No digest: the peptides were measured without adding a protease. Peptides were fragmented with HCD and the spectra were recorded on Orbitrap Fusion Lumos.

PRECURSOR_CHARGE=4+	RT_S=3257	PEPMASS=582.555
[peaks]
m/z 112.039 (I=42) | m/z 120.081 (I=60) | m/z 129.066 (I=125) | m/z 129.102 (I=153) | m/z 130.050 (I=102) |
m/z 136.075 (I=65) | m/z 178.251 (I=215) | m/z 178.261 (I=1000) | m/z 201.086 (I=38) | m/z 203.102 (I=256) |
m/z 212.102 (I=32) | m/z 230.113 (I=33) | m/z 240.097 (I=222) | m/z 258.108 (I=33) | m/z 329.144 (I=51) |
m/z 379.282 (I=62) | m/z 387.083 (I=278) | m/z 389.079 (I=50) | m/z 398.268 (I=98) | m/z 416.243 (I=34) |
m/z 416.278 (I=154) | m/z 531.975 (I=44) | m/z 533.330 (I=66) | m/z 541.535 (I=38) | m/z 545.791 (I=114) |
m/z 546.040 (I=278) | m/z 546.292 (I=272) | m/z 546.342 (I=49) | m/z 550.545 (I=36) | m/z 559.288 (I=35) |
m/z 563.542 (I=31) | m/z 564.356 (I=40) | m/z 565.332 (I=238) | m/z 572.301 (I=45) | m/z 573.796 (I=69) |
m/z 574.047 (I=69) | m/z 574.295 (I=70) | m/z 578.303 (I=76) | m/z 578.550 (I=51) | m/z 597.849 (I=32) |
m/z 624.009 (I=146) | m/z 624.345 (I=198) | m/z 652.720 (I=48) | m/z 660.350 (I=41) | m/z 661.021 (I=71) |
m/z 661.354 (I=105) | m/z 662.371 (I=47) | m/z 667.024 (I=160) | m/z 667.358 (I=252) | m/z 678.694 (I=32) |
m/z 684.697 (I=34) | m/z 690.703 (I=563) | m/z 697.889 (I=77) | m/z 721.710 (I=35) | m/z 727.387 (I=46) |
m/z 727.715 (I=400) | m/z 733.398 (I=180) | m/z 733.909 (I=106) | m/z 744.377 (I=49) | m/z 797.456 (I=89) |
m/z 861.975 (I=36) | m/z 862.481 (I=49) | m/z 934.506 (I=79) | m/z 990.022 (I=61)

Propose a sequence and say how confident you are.
[Acetyl]-SQAEFEKAAEEVRHLKTKPS
Conf.: near certain

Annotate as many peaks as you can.
203.102  y2 +PS
533.330  y9²⁺
597.849  y10²⁺ +E
662.371  y11²⁺ +E
697.889  y12²⁺ +A
797.456  y14²⁺ +KA
531.975  y14³⁺
861.975  y15²⁺ +E
624.009  y16³⁺ +F
667.024  y17³⁺ +E
690.703  y18³⁺ +A
130.050  b1 +[Acetyl]-S
258.108  b2 +Q
329.144  b3 +A
240.097  b2-H2O
230.113  a2
120.081  imm F
624.345  y16³⁺+i
667.358  y17³⁺+i
862.481  y15²⁺+i